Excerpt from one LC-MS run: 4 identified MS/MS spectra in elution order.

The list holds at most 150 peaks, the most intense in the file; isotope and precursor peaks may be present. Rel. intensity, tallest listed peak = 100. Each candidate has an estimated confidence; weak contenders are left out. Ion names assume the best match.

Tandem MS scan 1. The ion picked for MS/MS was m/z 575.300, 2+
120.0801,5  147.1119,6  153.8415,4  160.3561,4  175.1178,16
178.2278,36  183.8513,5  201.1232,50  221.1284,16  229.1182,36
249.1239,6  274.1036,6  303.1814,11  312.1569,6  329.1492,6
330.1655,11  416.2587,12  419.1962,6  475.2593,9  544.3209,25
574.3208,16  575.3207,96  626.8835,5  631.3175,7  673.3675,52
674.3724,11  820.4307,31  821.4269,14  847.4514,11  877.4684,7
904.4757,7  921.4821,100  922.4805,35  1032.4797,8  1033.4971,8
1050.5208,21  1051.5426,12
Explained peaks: y1 +R 175.1178, y2 +Q 303.1814, y3 +L 416.2587, y4 +Q 544.3209, y5 +E 673.3675, y6 +F 820.4307, y7 +T 921.4821, y8 +E 1050.5208, b2 +VE 229.1182, b3 +T 330.1655, y8-NH3 1033.4971, b3-H2O 312.1569, a2 201.1232, int TF-CO 221.1284, int TF 249.1239, imm F 120.0801, y5 isotope 674.3724, y6 isotope 821.4269, y7 isotope 922.4805
Best hit: VETFEQLQR
Estimated confidence: high
Modified residues: none | Formula: C50H80N14O17 | Protein match: Large ribosomal subunit protein uL13c (rpl13, M9PQP6) | Stretches of unproven order: none

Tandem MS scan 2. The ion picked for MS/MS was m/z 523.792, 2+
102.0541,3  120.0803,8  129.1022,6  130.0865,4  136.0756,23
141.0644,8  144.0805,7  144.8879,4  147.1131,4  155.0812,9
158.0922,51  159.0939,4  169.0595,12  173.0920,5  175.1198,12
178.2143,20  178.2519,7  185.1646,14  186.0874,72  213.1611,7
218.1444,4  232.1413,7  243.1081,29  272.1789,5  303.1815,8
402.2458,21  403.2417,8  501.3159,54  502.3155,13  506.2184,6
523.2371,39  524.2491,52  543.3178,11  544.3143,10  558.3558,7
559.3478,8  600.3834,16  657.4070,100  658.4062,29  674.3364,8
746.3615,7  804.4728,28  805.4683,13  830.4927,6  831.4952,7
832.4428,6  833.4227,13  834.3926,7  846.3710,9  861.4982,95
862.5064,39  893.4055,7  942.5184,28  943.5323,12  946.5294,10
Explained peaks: y1 +R 175.1198, y2 +G 232.1413, y3 +A 303.1815, y4 +V 402.2458, y5 +V 501.3159, y6 +V 600.3834, y7 +G 657.4070, y8 +F 804.4728, y9 +G 861.4982, b2 +NA 186.0874, b3 +G 243.1081, b2-NH3 169.0595, a2 158.0922, imm F 120.0803, a2 isotope 159.0939, y5 isotope 502.3155, y7 isotope 658.4062, y9 isotope 862.5064
Best hit: NAGFGVVVAGR
Estimated confidence: high
Modified residues: none | Formula: C46H75N15O13 | Protein match: Uncharacterized protein (I4F81_001971, A0ACC3BN95) | Stretches of unproven order: N1-A2

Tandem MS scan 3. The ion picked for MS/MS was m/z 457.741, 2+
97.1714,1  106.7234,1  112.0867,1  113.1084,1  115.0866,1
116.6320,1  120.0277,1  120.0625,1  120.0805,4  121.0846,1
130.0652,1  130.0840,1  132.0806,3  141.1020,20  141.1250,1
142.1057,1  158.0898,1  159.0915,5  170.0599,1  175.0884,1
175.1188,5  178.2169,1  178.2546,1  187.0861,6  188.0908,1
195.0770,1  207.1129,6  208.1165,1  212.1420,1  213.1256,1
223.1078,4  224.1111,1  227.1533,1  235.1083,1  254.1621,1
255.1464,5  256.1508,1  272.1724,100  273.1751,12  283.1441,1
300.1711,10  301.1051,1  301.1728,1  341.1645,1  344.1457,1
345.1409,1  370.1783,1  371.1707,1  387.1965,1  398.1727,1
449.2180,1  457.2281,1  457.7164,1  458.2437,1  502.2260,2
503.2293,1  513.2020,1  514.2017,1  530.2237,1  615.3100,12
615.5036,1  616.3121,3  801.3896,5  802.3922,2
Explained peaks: y1 +R 175.1188, y2 +P 272.1724, y3 +D 387.1965, y4 +D 502.2260, y5 +L 615.3100, y6 +W 801.3896, b2 +LW 300.1711, y1-NH3 158.0898, y2-H2O 254.1621, y2-NH3 255.1464, int LDD 344.1457, int WLDD 530.2237, imm R-NH3 112.0867, imm W 159.0915, y2-NH3 isotope 256.1508, y2 isotope 273.1751, b2 isotope 301.1728, y4 isotope 503.2293, y5 isotope 616.3121, y6 isotope 802.3922
Best hit: LWLDDPR
Estimated confidence: high
Modified residues: none | Formula: C42H63N11O12 | Stretches of unproven order: none

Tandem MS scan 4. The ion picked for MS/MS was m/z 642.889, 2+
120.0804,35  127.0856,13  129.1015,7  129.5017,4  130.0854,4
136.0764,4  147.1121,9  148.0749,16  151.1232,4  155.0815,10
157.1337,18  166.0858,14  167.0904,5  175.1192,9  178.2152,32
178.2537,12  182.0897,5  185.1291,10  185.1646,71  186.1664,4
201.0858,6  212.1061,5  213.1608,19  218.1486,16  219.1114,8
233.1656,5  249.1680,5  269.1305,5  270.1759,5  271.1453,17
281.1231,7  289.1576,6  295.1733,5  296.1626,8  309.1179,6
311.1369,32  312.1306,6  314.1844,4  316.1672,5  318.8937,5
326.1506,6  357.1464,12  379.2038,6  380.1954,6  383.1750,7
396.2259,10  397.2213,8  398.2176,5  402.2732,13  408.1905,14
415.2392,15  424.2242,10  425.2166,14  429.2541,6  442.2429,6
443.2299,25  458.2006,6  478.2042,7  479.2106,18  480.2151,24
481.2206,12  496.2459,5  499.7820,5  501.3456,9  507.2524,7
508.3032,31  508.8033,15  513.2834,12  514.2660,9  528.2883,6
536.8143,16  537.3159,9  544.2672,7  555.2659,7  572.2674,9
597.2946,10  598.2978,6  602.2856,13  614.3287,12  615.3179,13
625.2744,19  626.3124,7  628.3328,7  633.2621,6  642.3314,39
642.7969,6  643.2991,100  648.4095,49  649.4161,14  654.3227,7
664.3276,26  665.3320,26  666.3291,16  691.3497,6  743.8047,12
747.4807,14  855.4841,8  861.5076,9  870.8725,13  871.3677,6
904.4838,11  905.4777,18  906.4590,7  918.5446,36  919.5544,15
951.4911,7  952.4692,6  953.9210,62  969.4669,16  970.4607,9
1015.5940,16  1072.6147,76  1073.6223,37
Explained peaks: y1 +K 147.1121, y2 +A 218.1486, y4 +AL 402.2732, y5 +V 501.3456, y6 +F 648.4095, y7 +V 747.4807, y8 +N 861.5076, y9 +G 918.5446, y10 +P 1015.5940, y10++ 508.3032, y11 +G 1072.6147, y11++ 536.8143, b2 +IV 213.1608, y1-H2O 129.1015, y1-NH3 130.0854, y10-NH3++ 499.7820, a2 185.1646, int PGNVFV 614.3287, imm F 120.0804, a2 isotope 186.1664, y10++ isotope 508.8033, y11++ isotope 537.3159, y6 isotope 649.4161, y9 isotope 919.5544, y11 isotope 1073.6223
Best hit: IVGPGNVFVALAK
Estimated confidence: high
Modified residues: none | Formula: C61H101N15O15 | Protein match: Uncharacterized protein (I4F81_000446, A0ACC3BK11) | Stretches of unproven order: I1-V2, A10-L11

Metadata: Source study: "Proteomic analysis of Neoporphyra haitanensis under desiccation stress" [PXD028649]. Origin (species): Pyropia haitanensis. The study asks how the intertidal red alga Neoporphyra haitanensis responds at the protein level to desiccation and rehydration cycling. Thalli were air-dried to set relative water contents and then rehydrated. These runs compare fully hydrated thalli with thalli dried to 5% relative water content, using label-free proteomics. Experimental condition: material: thalli; treatment: desiccation to 5% relative water content. Protein digestion was performed with trypsin. Data were collected with HCD fragmentation on Orbitrap Fusion Lumos.